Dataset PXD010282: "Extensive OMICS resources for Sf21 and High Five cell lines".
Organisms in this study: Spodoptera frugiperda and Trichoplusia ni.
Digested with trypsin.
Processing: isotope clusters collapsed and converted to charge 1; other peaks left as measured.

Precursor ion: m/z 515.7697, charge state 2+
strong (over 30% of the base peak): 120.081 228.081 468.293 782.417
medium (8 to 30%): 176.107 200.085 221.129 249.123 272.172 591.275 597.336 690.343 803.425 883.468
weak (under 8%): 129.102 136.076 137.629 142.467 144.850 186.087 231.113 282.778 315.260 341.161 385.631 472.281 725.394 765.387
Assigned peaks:
  272.172 y2
  468.293 y4
  597.336 y5
  725.394 y6
  782.417 y7
  883.468 y8
  249.123 b2
  765.387 y7-NH3
  231.113 b2-H2O
  221.129 a2
  186.087 int GQ
  120.081 imm F
Rank 1: FTGQEPVPR - 0.99
Elemental formula: C46H71N13O14
Calculated mass: 1029.5243 Da
Precursor mass error: +0.5 ppm
Share of listed intensity explained: 64%
Cleavages seen: 6 of 8
Source protein: Leucine-zipper-like transcriptional regulator 1 isoform X3 (LOC113493741, A0A7E5VGX6)
Observed mass: 1029.525 Da
Order not fixed by the main ion series: P6-V7, P8-R9